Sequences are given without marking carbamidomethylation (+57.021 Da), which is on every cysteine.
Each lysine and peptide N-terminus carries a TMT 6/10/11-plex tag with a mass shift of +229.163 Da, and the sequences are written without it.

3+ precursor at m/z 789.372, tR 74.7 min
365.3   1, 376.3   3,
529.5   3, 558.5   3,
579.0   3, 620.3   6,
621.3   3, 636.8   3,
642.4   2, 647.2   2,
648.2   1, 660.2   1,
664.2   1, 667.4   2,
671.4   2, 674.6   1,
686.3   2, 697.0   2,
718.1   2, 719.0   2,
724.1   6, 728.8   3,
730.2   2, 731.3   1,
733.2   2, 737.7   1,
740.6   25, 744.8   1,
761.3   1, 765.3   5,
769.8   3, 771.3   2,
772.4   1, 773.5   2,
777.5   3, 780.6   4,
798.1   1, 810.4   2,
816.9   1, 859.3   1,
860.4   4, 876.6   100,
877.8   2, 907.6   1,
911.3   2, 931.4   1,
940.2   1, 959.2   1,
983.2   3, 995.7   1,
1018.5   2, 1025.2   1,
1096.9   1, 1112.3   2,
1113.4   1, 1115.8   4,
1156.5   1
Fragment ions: b15^2+ 983.2, b9-H3PO4^2+ 579.0, b12-H2O^2+ 769.8
Call: LEGMLSQS(ph)VSSQYNMAGVR (toss-up, 40%); or LEGMLS(ph)QSVSSQYNMAGVR (toss-up, 40%); or LEGMLSQSVS(ph)SQYNMAGVR (long shot, 5%)
Source protein: Methylosome subunit pICln (CLNS1A, P54105)
Residues: 188-206

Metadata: The sample derives from Homo sapiens. The sample: strain: HEK293T; material: cells; extract: phosphopeptide enrichment (Fe-NTA); fraction: 6. Protease used: trypsin. MS2 spectra: CID, acquired on Orbitrap Fusion Lumos. Fragment m/z values are accurate only to about 0.5.